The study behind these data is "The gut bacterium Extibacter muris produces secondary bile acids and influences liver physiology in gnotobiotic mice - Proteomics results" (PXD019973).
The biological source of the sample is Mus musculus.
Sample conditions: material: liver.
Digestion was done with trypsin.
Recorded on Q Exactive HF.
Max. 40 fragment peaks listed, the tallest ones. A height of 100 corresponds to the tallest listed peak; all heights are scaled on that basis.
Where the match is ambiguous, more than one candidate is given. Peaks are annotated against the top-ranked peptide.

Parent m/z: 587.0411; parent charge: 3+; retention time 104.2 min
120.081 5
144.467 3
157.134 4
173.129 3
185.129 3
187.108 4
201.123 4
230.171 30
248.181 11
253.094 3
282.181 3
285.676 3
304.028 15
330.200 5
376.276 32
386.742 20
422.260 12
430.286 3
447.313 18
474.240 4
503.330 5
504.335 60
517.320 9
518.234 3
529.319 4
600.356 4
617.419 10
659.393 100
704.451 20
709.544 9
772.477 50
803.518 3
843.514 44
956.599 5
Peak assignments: 376.28 y1 +K(tmt), 447.31 y2 +A, 504.34 y3 +G, 617.42 y4 +L, 704.45 y5 +S, 803.52 y6 +V, 430.29 b2 +(tmt)-SI, 517.32 b3 +S, 659.39 b5 +AA, 772.48 b6 +L, 843.51 b7 +A, 956.60 b8 +L, 157.13 internal AL-28, 173.13 internal IS-28, 185.13 internal AL, 187.11 internal VS, 201.12 internal IS, 230.17 intact tag
Possible peptides:
1. (tmt)-SISAALALVSLGAK(tmt) [70%]
2. (tmt)-SISAALAIVSLGAK(tmt) [30%]
I/L variants: identical fragment masses.